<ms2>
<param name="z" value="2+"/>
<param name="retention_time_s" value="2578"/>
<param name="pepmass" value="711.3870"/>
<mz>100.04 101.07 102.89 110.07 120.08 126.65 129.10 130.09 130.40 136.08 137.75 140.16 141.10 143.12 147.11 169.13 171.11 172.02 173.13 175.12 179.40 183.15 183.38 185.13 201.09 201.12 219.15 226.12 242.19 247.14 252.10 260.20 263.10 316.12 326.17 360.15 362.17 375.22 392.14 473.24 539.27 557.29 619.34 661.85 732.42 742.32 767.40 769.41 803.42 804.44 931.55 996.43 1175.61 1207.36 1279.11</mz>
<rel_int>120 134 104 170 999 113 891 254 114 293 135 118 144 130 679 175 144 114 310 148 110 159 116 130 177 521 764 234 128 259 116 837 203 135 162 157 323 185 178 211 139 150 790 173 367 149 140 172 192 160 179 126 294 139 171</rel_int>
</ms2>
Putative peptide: VFDEAKLPFDLK 0.99
Elemental formula: C68H104N14O19; Calculated monoisotopic mass: 1420.7602 Da; Matched intensity: 58%; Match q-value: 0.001; From protein: Malonyl CoA-acyl carrier protein transacylase (fabD, E6MHX1); Neutral mass: 1420.759 Da; Order not shown by the fragments: A5-K6, P8-F9
Assignments:
120.08: F immonium
129.10: y1-H2O
130.09: y1-NH3
147.11: y1
201.09: int. EA
219.15: a2
242.19: y2-H2O
247.14: b2
260.20: y2
263.10: int. FD
316.12: int. DEA
362.17: b3
375.22: y3
392.14: int. FDE
473.24: int. LPFD
619.34: y5
661.85: y11^2
732.42: y6
803.42: b7
931.55: y8

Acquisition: Organisms in this study: Anaerostipes caccae and Pseudoramibacter alactolyticus. Sample conditions: material: cells; time: mid-exponential phase. Proteolytic enzyme: trypsin. These are HCD spectra acquired on Q Exactive.